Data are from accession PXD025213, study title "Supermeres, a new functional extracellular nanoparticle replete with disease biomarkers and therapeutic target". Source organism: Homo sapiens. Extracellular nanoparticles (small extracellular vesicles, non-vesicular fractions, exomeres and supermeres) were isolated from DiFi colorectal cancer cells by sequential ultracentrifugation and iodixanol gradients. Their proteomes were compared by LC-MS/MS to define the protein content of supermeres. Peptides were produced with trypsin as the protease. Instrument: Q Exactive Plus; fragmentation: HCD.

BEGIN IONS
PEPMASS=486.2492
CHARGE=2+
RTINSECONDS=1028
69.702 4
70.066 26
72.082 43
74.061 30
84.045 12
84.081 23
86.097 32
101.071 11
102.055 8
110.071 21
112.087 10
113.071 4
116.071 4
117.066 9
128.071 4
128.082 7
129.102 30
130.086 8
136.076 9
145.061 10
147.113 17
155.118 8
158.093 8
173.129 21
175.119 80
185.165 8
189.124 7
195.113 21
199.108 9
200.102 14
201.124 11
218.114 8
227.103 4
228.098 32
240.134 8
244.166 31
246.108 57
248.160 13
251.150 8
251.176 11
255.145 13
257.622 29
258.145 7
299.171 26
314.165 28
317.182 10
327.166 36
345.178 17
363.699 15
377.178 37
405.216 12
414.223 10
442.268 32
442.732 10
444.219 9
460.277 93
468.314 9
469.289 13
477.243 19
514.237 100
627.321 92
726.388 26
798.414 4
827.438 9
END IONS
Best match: SGTVIHSDR
Estimated confidence: secure
Other contenders: none
Mods: none
Chemical formula: C39H66N14O15
Calculated monoisotopic mass: 970.4832 Da
Intensity explained: 63%
Source protein: Cell migration-inducing and hyaluronan-binding protein (CEMIP, Q8WUJ3)
Organism: Homo sapiens
Residues the ladder does not order: S7-D8
Fragment ions: 72.08 (imm. V), 74.06 (imm. T), 86.10 (imm. L/I), 110.07 (imm. H), 112.09 (imm. R-17), 117.07 (a2), 145.06 (b2), 158.09 (y1-17), 173.13 (internal TV-28), 175.12 (y1), 201.12 (internal TV), 218.11 (a3), 228.10 (b3-18), 240.13 (internal GTV-18), 246.11 (b3), 251.15 (internal IH), 257.62 (y4(2+)), 258.15 (internal GTV), 314.17 (y5(2+)), 317.18 (a4), 327.17 (b4-18), 345.18 (b4), 363.70 (y6(2+)), 377.18 (y3), 405.22 (y7-18(2+)), 414.22 (y7(2+)), 442.73 (y8(2+)), 477.24 (precursor-18(2+)), 514.24 (y4), 627.32 (y5), 726.39 (y6), 827.44 (y7)